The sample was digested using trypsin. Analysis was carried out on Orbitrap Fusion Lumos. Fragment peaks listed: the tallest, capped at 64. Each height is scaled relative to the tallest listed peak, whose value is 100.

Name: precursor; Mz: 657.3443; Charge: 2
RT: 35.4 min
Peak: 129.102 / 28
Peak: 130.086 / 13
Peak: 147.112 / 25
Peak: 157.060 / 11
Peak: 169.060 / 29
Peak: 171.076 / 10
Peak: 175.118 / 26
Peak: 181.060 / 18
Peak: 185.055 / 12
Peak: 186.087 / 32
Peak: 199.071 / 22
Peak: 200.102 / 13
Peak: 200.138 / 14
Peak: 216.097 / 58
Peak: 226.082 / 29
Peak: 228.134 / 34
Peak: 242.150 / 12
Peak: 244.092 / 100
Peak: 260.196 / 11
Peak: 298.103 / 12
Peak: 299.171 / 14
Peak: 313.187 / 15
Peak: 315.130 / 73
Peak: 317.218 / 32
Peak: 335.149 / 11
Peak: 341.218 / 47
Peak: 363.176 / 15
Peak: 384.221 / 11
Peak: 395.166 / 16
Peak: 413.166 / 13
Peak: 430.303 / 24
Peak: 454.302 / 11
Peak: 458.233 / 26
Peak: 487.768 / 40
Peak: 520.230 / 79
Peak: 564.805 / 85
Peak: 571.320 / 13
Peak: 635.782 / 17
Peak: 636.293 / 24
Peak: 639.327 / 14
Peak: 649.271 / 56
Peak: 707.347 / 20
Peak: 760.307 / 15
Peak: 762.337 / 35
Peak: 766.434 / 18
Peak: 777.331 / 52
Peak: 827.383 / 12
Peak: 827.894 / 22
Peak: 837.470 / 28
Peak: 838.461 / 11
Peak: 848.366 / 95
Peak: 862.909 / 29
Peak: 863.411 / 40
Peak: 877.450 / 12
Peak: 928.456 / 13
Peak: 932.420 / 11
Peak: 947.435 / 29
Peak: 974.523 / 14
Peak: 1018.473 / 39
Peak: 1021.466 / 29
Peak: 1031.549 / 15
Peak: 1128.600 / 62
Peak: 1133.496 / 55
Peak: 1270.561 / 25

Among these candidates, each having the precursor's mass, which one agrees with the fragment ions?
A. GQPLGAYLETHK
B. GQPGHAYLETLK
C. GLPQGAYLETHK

GQPGHAYLETLK, option B. In terms of matched b and y ions, the counts are 5 for A, 10 for B and 1 for C.

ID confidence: near certain
Peaks accounted for:
  129.102 y1-H2O
  130.086 y1-NH3
  147.112 y1
  169.060 b2-NH3
  186.087 b2
  260.196 y2
  363.176 internal-PGHA
  487.768 y8 2+
  564.805 y10 2+
  639.327 internal-PGHAYL
  766.434 y6
  837.470 y7
  974.523 y8
  1031.549 y9
  1128.600 y10
Likely interfering peptide: NEAIQAAHDAVAQEGQC(cam)R [z=3] - y1 175.118, b2 244.092, b3 315.130, y2 335.149, y4 520.230, y5 649.271, y6 777.331, y7 848.366, y8 947.435, y9 1018.473, b10 1021.466, y10 1133.496, y11 1270.561